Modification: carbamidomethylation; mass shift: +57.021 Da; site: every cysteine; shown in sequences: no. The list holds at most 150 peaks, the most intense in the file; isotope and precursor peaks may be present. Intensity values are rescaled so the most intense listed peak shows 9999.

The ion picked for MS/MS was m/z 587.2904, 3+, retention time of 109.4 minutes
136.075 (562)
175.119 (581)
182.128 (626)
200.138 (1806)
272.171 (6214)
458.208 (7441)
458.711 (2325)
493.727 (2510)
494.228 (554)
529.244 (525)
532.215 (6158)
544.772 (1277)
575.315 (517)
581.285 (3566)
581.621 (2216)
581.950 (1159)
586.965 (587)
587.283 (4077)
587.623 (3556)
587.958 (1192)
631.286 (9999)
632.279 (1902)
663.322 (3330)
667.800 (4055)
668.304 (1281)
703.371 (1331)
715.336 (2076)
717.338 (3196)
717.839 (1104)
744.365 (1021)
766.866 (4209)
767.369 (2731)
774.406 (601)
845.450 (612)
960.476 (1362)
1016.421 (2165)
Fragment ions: 175.12 is y1 | 458.21 is b7++ | 458.71 is b7++ isotope | 493.73 is b8++ | 494.23 is b8++ isotope | 529.24 is b9++ | 575.32 is y5 | 581.29 is prec-H2O+++ | 581.62 is prec-H2O+++ isotope | 587.28 is prec+++ | 587.62 is prec+++ isotope | 587.96 is prec+++ 2nd isotope | 663.32 is b5 | 703.37 is y6 | 774.41 is y7 | 845.45 is y8 | 960.48 is y9
Call: RPDFFHDAAQETAVR (secure, 99%)
Mods: none
Formula: C77H114N24O24
Theoretical neutral mass: 1758.8438 Da
Explained intensity: 41%
Bond coverage: 7 of 14
Source protein: Cell division protein ZapE (zapE, Q88NA0)
Residues: 13-27
Organism: Pseudomonas putida
Measured neutral mass: 1758.849 Da
Order not fixed by the main ion series: R1-F5, E11-V14

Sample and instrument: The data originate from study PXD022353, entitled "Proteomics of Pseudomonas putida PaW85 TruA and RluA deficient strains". Derived from Pseudomonas putida KT2440. Sample details: strain: PaW85 (KT2440 isogenic); material: whole cells; genotype: wild type; medium: M9 glucose + casamino acids; time: mid-log phase. Proteins were digested with trypsin. Analysis was carried out on LTQ Orbitrap XL.